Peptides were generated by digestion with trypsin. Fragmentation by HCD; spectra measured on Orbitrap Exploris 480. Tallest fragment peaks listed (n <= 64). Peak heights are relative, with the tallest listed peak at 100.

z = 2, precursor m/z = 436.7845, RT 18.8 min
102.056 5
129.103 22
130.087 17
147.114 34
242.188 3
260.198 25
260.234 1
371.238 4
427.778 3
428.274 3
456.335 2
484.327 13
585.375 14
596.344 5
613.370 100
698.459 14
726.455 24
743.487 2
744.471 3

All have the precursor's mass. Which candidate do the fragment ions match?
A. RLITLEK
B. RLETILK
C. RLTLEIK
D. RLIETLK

Candidate C: RLTLEIK.

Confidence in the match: 98%
Peak identities: 147.11 y1+; 260.20 y2+; 371.24 b3+; 484.33 b4+; 613.37 b5+; 726.46 b6+; 129.10 y1-H2O+; 130.09 y1-NH3+; 242.19 y2-H2O+; 596.34 b5-NH3+; 456.34 a4+; 585.38 a5+; 698.46 a6+; 427.78 p-H2O++; 428.27 p-NH3++; 102.06 Imm-E